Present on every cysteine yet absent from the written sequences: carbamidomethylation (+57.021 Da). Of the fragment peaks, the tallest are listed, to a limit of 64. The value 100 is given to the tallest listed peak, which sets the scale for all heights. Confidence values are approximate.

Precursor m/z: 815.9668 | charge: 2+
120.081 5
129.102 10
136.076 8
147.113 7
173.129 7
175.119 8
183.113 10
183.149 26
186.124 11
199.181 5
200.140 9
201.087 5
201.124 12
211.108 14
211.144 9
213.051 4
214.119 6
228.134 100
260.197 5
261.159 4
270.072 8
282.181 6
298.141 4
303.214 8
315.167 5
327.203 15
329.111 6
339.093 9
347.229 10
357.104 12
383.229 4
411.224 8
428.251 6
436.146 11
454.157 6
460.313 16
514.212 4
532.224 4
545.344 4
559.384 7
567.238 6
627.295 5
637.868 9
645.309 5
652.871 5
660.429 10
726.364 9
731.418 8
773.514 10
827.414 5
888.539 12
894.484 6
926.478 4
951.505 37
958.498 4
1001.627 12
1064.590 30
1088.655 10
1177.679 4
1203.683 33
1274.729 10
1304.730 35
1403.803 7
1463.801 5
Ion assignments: y1-H2O+ 129.102 | y1+ 147.113 | int VT-CO 173.129 | int VT-H2O 183.113 | int NV-CO 186.124 | a2+ 200.140 | int VT 201.124 | b2-NH3+ 211.108 | int NV 214.119 | b2+ 228.134 | y2+ 260.197 | int NVT 315.167 | b3+ 327.203 | y3+ 347.229 | b4-NH3+ 411.224 | b4+ 428.251 | y4+ 460.313 | y5+ 559.384 | y12++ 652.871 | y6+ 660.429 | b7-NH3+ 726.364 | y7+ 773.514 | y8+ 888.539 | y9+ 1001.627 | y10+ 1088.655 | y11+ 1203.683 | y12+ 1304.730 | y13+ 1403.803
Candidate: INVTDSLDLTVLSIK (99%)
PTMs: none
Precursor mass error: +0.1 ppm
Matched intensity: 58%
Neutral mass: 1629.919 Da
Order taken from the database: I1-N2

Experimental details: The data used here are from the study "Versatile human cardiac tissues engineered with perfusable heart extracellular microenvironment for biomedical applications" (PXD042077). The sample analysed here came from Sus scrofa domesticus. Experimental condition: material: decellularized heart extracellular matrix hydrogel. The peptides result from digestion with trypsin. MS/MS on Q Exactive HF, fragmentation by HCD.